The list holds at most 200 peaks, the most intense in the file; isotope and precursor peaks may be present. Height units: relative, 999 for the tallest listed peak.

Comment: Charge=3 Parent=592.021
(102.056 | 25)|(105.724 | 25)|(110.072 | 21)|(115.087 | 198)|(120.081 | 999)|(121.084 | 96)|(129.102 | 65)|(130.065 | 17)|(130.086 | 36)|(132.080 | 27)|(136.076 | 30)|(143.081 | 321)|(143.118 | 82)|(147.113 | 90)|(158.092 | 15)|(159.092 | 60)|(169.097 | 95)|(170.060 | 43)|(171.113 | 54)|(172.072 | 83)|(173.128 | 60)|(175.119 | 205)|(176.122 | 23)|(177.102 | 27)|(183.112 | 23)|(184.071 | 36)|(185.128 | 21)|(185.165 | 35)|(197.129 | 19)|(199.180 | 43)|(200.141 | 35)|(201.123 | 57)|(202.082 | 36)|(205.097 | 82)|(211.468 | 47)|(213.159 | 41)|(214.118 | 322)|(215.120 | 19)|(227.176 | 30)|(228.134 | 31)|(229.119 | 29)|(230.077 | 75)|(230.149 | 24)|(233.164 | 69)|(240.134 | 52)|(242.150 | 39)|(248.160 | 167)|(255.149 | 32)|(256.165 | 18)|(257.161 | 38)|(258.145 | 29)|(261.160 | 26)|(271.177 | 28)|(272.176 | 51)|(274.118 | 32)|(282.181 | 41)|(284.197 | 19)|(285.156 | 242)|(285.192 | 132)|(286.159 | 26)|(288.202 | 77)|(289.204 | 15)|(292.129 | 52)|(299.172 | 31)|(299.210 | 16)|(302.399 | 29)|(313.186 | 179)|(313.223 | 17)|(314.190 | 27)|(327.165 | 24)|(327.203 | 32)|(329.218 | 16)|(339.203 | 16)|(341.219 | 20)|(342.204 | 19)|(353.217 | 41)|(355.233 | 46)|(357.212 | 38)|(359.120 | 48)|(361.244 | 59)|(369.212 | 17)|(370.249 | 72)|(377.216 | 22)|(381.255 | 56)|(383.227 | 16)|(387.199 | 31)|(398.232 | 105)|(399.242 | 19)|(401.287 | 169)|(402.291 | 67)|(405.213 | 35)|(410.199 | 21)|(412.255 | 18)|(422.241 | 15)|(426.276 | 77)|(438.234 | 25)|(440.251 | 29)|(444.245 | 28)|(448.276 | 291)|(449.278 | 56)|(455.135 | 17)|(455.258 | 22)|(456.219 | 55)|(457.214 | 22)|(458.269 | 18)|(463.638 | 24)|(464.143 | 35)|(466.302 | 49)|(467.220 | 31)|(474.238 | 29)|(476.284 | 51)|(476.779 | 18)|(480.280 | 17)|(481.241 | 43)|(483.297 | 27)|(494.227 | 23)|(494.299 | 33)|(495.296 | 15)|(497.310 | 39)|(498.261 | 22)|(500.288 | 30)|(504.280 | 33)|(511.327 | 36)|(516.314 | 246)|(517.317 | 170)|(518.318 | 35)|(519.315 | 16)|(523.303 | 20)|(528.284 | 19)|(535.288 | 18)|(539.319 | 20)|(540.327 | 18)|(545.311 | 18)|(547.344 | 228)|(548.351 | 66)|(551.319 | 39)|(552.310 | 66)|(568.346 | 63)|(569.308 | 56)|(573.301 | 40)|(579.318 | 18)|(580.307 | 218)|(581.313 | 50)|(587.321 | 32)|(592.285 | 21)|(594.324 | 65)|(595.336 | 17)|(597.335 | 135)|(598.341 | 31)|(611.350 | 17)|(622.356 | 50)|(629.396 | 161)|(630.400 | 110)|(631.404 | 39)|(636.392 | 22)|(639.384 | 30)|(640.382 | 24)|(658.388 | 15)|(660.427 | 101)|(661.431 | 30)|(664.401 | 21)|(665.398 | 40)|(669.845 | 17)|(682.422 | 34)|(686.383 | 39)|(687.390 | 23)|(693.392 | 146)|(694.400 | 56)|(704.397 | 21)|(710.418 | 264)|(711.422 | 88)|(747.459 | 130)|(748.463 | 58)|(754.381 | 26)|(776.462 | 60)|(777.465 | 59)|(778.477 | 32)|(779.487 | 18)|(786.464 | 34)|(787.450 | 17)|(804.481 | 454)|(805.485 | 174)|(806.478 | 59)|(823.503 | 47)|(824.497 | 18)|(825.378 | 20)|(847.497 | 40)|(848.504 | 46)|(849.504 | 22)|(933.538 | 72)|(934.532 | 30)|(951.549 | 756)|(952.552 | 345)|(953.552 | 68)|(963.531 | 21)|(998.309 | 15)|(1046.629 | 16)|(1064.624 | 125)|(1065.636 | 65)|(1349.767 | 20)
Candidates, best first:
  AAAVLGNLIFGSLVSITK, 99%
Modified residues: none
Elemental formula: C82H140N20O23
Share of listed intensity explained: 64%
Measured neutral mass: 1773.041 Da
Explained peaks:
120.08: Imm-F
951.55: y9
804.48: y8
952.55: y9 13C
214.12: b3
143.08: b2
448.28: y4
710.42: b8
285.16: LGN internal
547.34: y5
580.31: b7-NH3
115.09: a2
313.19: b4
805.49: y8 13C
248.16: y2
693.39: b8-NH3
597.34: b7
285.19: a4
747.46: y7
1064.62: y10
660.43: y6
121.08: Imm-F 13C
147.11: y1
711.42: b8 13C
172.07: GN internal
205.10: FG internal
143.12: AV-CO internal
933.54: y9-H2O
233.16: IF-CO internal
953.55: y9 13C2
548.35: y5 13C
129.10: y1-H2O
1065.64: y10 13C
568.35: y17^3+
173.13: SL-CO internal
361.24: y3
806.48: b9-NH3
748.46: y7 13C
201.12: SL internal
449.28: y4 13C
694.40: b8-NH3 13C
171.11: AV internal
292.13: FGS internal
240.13: GSL-H2O internal
581.31: b7-NH3 13C
823.50: b9
355.23: AAVL internal
199.18: LI-CO internal
213.16: VL internal
242.15: AAV internal
357.21: GSLV internal
130.09: y1-NH3
185.17: VL-CO internal
405.21: IFGS internal
200.14: NL-CO internal
786.46: y8-H2O
682.42: a8
274.12: FGS-H2O internal
598.34: b7 13C
228.13: NL internal
227.18: LI internal
661.43: y6 13C
934.53: y9-H2O 13C
258.15: GSL internal
314.19: b4 13C
483.30: b6
177.10: FG-CO internal
286.16: LGN internal 13C
261.16: IF internal
230.15: y2-H2O
183.11: SL-H2O internal
341.22: NLI internal
215.12: b3 13C
284.20: AVL internal
579.32: b7-H2O
824.50: b9 13C
787.45: y8-NH3
1046.63: y10-H2O

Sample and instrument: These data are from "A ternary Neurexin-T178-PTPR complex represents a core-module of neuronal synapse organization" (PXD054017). Species in the dataset: Mus musculus and Rattus norvegicus. The sample: material: brain membrane fraction; treatment: none (input membranes); method: Q Exactive HF-X, HCD top25. Digestion was done with trypsin. Fragmented by HCD.